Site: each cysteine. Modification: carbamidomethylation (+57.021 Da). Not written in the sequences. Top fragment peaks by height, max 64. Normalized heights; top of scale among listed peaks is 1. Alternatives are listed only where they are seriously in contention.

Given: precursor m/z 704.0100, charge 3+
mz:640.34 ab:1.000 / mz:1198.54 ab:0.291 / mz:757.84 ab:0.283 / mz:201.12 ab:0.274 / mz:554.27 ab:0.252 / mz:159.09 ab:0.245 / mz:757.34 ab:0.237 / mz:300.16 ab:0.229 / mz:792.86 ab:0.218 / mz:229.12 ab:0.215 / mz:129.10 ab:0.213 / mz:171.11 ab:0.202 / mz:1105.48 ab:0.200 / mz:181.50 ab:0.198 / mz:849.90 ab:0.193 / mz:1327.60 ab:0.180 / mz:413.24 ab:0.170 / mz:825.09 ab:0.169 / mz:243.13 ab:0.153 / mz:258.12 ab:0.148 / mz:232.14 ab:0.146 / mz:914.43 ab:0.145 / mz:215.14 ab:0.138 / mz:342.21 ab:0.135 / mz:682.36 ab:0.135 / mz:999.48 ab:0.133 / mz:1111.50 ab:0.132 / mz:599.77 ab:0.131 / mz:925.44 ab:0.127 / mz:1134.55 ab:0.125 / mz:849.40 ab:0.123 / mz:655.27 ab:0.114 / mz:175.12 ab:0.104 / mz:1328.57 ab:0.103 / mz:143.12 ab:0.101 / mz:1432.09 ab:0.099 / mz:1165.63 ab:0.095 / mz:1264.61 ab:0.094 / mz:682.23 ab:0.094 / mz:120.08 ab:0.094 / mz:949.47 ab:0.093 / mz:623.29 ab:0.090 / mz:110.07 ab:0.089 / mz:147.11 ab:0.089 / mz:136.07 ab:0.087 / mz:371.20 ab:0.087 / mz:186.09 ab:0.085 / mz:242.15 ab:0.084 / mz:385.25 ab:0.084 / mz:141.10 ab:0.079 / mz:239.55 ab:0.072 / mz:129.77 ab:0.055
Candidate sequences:
1. IGIELAWESGEGGEKPYM[+15.9949]K (99%)
Modifications: oxidation on M18; Molecular formula: C94H144N22O31S; Precursor error: -0.3 ppm; Protein match: Transmembrane protein (TGME49_204340, S8F2P8); Residues the ladder does not order: I1-G2, I3-E4, G10-E11, G12-E14, P16-M18
Fragment annotation:
y1-H2O: 129.10
immonium Y: 136.07
a2: 143.12
y1: 147.11
immonium W: 159.09
b2: 171.11
int GIE: 300.16
a4: 385.25
b4: 413.24
y4: 554.27
y11++: 599.77
y5: 682.36
y13++: 757.34
y13++ 13C: 757.84
y14++: 792.86
y15++: 849.40
y15++ 13C: 849.90
y8: 925.44
y10: 1111.50
y11-CH4SO: 1134.55
y11: 1198.54
y12: 1327.60

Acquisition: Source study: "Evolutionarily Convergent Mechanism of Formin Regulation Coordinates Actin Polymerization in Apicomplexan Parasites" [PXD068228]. The biological source of the sample is Toxoplasma gondii ME49. Recorded for this sample: strain: ME49; extract: in-gel tryptic digest. Protein cleavage by trypsin. What were the spectra measured on? Orbitrap Eclipse.